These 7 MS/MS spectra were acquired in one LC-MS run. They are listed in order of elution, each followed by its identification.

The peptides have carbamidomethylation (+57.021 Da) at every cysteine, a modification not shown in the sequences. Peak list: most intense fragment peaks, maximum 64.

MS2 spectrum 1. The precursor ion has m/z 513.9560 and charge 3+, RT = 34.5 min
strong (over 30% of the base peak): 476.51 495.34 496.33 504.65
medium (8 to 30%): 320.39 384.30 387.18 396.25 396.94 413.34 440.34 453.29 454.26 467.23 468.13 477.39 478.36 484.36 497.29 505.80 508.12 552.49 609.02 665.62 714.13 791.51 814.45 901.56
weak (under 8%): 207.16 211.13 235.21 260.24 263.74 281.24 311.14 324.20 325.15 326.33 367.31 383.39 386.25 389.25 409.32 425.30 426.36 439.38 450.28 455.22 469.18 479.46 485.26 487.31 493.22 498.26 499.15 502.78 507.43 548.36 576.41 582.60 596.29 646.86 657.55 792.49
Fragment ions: [(389.25, "y3"), (320.39, "y5++"), (413.34, "y7++"), (552.49, "y9++"), (609.02, "y10++"), (665.62, "y11++"), (714.13, "y12++"), (476.51, "y12+++"), (211.13, "b2"), (324.20, "b3"), (901.56, "b8"), (576.41, "b10++")]
Matches:
  IPLLYDADIHITR, 90%
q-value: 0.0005; Order not fixed by the main ion series: Y5-D6, A7-D8, I9-H10, I11-R13

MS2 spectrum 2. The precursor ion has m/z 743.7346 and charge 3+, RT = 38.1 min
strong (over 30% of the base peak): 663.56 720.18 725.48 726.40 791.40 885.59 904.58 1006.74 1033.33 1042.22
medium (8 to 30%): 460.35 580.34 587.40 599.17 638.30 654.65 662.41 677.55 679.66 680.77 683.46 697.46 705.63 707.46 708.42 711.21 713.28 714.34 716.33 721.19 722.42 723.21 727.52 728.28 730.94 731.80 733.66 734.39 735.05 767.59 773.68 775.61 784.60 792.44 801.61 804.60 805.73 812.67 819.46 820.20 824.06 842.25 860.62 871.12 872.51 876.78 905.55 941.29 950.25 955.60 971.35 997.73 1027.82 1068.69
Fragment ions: [(460.35, "y4"), (662.41, "y6"), (791.40, "y7"), (904.58, "y8"), (955.60, "b8"), (1068.69, "b9"), (599.17, "b11++"), (663.56, "b12++"), (720.18, "b13++"), (784.60, "b14++"), (842.25, "b15++"), (885.59, "b16++"), (950.25, "b17++"), (1006.74, "b18++"), (1042.22, "b19++"), (1033.33, "y9 or b19-H2O++"), (792.44, "y7 13C"), (905.55, "y8 13C")]
Matches:
  ELIQKELTIGAELEDSEIAK, 98%
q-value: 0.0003; Order not fixed by the main ion series: E1-T8, G10-A11

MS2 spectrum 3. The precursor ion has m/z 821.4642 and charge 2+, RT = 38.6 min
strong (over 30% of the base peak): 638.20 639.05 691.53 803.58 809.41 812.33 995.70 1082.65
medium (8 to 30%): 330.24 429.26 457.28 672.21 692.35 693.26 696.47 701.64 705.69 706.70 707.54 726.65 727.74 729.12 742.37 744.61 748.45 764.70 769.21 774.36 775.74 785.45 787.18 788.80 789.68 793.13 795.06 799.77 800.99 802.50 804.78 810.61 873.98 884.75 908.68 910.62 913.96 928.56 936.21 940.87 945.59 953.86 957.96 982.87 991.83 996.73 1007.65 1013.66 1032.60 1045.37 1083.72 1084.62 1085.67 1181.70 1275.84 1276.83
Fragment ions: [(696.47, "y5"), (809.41, "y6"), (908.68, "y7"), (995.70, "y8"), (1082.65, "y9"), (1181.70, "y10"), (691.53, "y12++"), (639.05, "y11-H2O++"), (330.24, "b3-H2O"), (928.56, "b9-H2O"), (1276.83, "y11-H2O or a12"), (812.33, "parent-H2O++"), (810.61, "y6 13C"), (996.73, "y8 13C"), (1083.72, "y9 13C")]
Matches:
  FLSIVSSVLTEKYR, 99%
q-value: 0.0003; Order not fixed by the main ion series: F1-L2, S3-I4, T10-R14

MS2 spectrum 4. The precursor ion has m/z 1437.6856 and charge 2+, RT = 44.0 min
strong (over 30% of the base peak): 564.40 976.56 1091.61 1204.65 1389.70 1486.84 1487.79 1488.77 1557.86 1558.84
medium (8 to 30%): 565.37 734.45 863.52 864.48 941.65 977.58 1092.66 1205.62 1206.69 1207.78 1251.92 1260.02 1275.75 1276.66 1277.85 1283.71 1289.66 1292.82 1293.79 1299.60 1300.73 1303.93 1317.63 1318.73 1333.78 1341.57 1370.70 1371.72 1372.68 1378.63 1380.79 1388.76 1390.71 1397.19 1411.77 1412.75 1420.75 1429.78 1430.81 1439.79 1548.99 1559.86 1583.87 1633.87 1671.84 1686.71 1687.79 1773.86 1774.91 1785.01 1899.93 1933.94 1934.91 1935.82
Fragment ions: [(564.40, "y6"), (734.45, "y8"), (863.52, "y9"), (976.56, "y10"), (1091.61, "y11"), (1204.65, "y12"), (1275.75, "y13"), (1429.78, "y15"), (1486.84, "y16"), (1557.86, "y17"), (1773.86, "y19"), (1933.94, "y20"), (941.65, "b10"), (1317.63, "b13"), (1388.76, "b14"), (1411.77, "y15-H2O"), (1412.75, "y15-NH3"), (1299.60, "b13-H2O"), (1370.70, "b14-H2O"), (1289.66, "a13"), (565.37, "y6 13C"), (864.48, "y9 13C"), (977.58, "y10 13C"), (1092.66, "y11 13C"), (1205.62, "y12 13C"), (1318.73, "b13 13C"), (1430.81, "y15 13C")]
Matches:
  VGEAGLLSVDCSEAGPGALDLEAVSDSGAK, 90%
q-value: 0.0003; Order not fixed by the main ion series: V1-D10, S12-E13, P16-G17, A23-V24, S25-K30

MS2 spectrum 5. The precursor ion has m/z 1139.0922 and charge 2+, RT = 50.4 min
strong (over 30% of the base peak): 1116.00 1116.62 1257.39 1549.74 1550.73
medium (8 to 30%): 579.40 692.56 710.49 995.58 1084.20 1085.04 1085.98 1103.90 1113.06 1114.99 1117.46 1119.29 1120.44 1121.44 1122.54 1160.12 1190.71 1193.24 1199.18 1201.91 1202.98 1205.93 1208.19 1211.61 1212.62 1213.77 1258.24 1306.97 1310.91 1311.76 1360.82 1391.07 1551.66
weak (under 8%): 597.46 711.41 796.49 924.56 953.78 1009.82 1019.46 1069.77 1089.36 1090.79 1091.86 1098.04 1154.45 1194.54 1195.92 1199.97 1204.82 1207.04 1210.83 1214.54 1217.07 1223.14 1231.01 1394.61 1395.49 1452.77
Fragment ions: [(1154.45, "y9"), (1211.61, "y10"), (1452.77, "y12"), (1549.74, "y13"), (953.78, "b9"), (1210.83, "b12"), (1194.54, "y10-NH3"), (597.46, "b6-H2O"), (710.49, "b7-H2O"), (711.41, "b7-H2O 13C"), (1212.62, "y10 13C"), (1550.73, "y13 13C")]
Matches:
  SLLLSTIPQIGSM(ox)EWSETLR, 90%
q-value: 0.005; Order not fixed by the main ion series: S1-I7, M13-R20

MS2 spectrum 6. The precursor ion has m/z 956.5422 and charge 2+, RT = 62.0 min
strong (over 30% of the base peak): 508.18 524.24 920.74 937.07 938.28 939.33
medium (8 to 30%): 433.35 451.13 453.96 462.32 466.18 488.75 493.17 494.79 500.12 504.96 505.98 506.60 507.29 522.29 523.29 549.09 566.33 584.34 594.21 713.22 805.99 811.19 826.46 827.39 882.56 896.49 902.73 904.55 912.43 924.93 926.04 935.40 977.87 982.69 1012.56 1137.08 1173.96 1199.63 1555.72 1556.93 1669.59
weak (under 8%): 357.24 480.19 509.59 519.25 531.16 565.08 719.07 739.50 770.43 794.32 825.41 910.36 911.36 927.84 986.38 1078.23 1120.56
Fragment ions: [(357.24, "y3"), (584.34, "y5"), (713.22, "y6"), (826.46, "y7"), (1012.56, "y8"), (1199.63, "b11"), (1555.72, "b14"), (566.33, "y5-H2O"), (770.43, "b8-NH3"), (882.56, "b9-H2O"), (827.39, "y7 13C")]
Matches:
  SASLLLDSIWLENILPK, 90%
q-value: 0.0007; Order not fixed by the main ion series: S1-I9, N13-I14, L15-K17

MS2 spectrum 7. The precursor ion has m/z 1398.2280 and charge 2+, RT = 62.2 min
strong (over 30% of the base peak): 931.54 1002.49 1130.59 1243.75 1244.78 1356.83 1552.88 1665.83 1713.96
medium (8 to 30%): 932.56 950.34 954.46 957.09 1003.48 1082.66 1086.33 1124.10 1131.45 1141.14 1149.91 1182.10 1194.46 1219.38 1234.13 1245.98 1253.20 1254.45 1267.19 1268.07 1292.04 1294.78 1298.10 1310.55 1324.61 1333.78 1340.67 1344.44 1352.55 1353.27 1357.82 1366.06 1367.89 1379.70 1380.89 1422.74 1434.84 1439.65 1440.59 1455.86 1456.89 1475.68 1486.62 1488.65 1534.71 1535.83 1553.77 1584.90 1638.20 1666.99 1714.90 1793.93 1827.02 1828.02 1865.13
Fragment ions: [(931.54, "y8"), (1002.49, "y9"), (1130.59, "y10"), (1243.75, "y11"), (1356.83, "y12"), (1455.86, "y13"), (1584.90, "y14"), (1713.96, "y15"), (1827.02, "y16"), (1082.66, "b10"), (1340.67, "b12"), (1439.65, "b13"), (1552.88, "b14"), (1665.83, "b15"), (1793.93, "b16"), (1865.13, "b17"), (1422.74, "b13-NH3"), (1535.83, "b14-NH3"), (932.56, "y8 13C"), (1003.48, "y9 13C"), (1131.45, "y10 13C"), (1244.78, "y11 13C"), (1357.82, "y12 13C"), (1440.59, "b13 13C"), (1456.89, "y13 13C"), (1553.77, "b14 13C"), (1666.99, "b15 13C"), (1714.90, "y15 13C"), (1828.02, "y16 13C")]
Matches:
  LEDQLQGGQIEEVILQAENELSLAR, 90%
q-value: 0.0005; Order not fixed by the main ion series: L1-Q9, E18-R25

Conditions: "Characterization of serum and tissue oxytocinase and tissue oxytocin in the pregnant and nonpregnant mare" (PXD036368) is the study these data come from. The specimen is from Equus caballus. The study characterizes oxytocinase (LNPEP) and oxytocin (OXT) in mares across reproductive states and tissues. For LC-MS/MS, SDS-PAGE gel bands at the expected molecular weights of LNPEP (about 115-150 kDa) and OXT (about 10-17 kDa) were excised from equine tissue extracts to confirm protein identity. For digestion, trypsin was used. Analysis was carried out on Orbitrap Fusion. Expect fragment mass errors of up to 0.5 m/z.